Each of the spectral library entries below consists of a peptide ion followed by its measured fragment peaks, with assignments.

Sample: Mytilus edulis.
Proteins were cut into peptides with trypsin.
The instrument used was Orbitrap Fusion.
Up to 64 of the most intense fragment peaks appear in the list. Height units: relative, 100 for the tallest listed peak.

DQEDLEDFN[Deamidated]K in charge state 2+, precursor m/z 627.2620
-----
  117.938 , 13
  120.081 , 12 <immonium F>
  122.675 , 11
  122.812 , 11
  126.667 , 13
  127.315 , 12
  129.102 , 16 <y1-H2O>
  133.060 , 72
  135.750 , 13
  147.112 , 12 <y1>
  181.058 , 15
  202.850 , 15
  223.857 , 16
  226.082 , 24 <b2-H2O>
  227.065 , 41 <b2-NH3>
  244.093 , 100 <b2>
  262.139 , 23 <y2>
  307.197 , 15
  310.094 , 18
  409.207 , 35 <y3>
  483.668 , 82
  524.235 , 37 <y4>
  535.487 , 19
  605.659 , 30
  653.279 , 50 <y5>
  710.155 , 17
  766.359 , 41 <y6>
  786.472 , 23
  881.390 , 67 <y7>
  993.488 , 22
  1010.431 , 74 <y8>
-----
Certainty: very high, 99%